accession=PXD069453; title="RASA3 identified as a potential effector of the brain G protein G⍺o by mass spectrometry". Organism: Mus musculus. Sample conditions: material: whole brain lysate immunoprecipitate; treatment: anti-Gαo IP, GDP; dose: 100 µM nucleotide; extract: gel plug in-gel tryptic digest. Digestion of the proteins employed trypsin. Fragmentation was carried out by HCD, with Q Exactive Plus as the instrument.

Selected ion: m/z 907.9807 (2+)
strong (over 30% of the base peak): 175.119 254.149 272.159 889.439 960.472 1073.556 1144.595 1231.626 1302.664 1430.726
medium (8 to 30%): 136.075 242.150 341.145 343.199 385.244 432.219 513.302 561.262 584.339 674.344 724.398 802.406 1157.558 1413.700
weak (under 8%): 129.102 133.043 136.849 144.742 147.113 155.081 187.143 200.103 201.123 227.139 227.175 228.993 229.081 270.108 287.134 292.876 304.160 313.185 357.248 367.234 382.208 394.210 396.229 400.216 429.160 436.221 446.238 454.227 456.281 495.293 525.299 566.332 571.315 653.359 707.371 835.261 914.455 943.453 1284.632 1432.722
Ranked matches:
1) ASLLQASALASQLEQER - almost certain
Molecular formula: C76H131N23O28; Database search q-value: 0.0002; Measured neutral mass: 1813.947 Da; Stretches of unproven order: A1-L3
Explained peaks:
175.119 → y1
200.103 → internal QA
201.123 → internal SL
227.175 → internal LL
242.150 → internal LQ
254.149 → b3-H2O
272.159 → b3
287.134 → y2-NH3
304.160 → y2
313.185 → internal LQA
343.199 → internal ASAL
357.248 → a4
367.234 → b4-H2O
385.244 → b4
400.216 → internal LQAS
432.219 → y3
495.293 → b5-H2O
513.302 → b5
561.262 → y4
566.332 → b6-H2O
584.339 → b6
653.359 → b7-H2O
674.344 → y5
724.398 → b8-H2O
802.406 → y6
889.439 → y7
943.453 → y8-NH3
960.472 → y8
1073.556 → y9
1144.595 → y10
1231.626 → y11
1302.664 → y12
1413.700 → y13-NH3
1430.726 → y13